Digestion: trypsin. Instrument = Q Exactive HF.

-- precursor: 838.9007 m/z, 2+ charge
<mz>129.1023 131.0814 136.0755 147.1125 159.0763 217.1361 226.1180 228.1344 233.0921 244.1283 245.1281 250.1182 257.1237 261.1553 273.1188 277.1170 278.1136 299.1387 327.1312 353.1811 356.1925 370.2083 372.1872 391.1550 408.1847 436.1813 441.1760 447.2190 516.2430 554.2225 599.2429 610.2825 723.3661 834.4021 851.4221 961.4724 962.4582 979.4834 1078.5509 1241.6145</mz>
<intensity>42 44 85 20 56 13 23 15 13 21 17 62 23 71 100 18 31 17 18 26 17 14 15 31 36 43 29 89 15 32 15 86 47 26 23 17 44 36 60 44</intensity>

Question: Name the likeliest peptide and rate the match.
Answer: SANYYVQQLYGENK
Confidence in the match: secure

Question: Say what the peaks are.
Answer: 273.1188 b3 | 447.2190 y4 | 610.2825 y5 | 136.0755 imm. Y | 261.1553 y2 | 250.1182 int(NY-28) | 1078.5509 y9 | 159.0763 b2 | 723.3661 y6 | 131.0814 a2 | 1241.6145 y10 | 962.4582 y8-17 | 436.1813 b4 | 129.1023 y1-18 | 979.4834 y8 | 408.1847 a4 | 278.1136 int(NY) | 441.1760 int(NYY) | 834.4021 y7-17 | 257.1237 int(QQ) | 851.4221 y7 | 244.1283 y2-17 | 147.1125 y1 | 327.1312 int(YY) | 356.1925 int(VQQ) | 961.4724 y8-18 | 299.1387 int(YY-28) | 599.2429 b5 | 228.1344 int(VQ) | 372.1872 y3-18 | 370.2083 int(QQL)

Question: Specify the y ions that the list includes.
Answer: y1, y2, y4, y5, y6, y7, y8, y9 and y10.

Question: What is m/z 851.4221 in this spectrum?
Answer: The ion at m/z 851.4221 is y7, corresponding to the last 7 residues (QLYGENK), charge 1+.

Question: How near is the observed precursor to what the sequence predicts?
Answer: m/z (calc) = 838.8994; error = +1.6 ppm.

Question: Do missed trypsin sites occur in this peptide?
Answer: Count: 0.